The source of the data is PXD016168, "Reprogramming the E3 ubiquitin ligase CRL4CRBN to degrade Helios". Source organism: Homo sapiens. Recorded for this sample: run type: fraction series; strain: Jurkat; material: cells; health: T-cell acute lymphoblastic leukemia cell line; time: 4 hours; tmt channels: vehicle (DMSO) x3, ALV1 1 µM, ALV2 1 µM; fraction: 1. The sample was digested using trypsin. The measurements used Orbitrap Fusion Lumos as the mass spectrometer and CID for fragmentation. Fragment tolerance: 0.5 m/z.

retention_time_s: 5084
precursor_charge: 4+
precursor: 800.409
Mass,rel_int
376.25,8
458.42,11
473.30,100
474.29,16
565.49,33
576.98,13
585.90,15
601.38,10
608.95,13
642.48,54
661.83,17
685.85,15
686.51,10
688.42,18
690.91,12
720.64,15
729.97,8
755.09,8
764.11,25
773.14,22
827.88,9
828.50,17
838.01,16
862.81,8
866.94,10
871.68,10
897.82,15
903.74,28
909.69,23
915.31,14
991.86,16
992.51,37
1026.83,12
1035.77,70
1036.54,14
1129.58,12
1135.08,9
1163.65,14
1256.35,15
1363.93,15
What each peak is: y1 +K[+229.1629] at 376.25; y2 +P at 473.30; y3 +Q at 601.38; y4 +S at 688.42; y8 at 1129.58; y8^2 at 565.49; y9^2 +S at 608.95; y13^2 at 827.88; y14^2 +S at 871.68; b7^2 at 458.42; b10^2 +PSA at 585.90; b11^2 +L at 642.48; b12^2 +S at 685.85; b14^2 +SS at 773.14; b18^2 at 991.86; b19^2 +S at 1035.77; b25^2 at 1363.93; b14-H2O^2 at 764.11; b7 or y15^2 at 915.31; b23^2 or y23-H2O^2 at 1256.35; y2 isotope at 474.29
Hits:
1) [+229.1629]-SHSESASPSALSSSPNNLSPTGWSQPK[+229.1629]	99%
Explained intensity: 64%
Source protein: RAF proto-oncogene serine/threonine-protein kinase (RAF1, P04049)
Protein's organism: Homo sapiens
Measured neutral mass: 3197.607 Da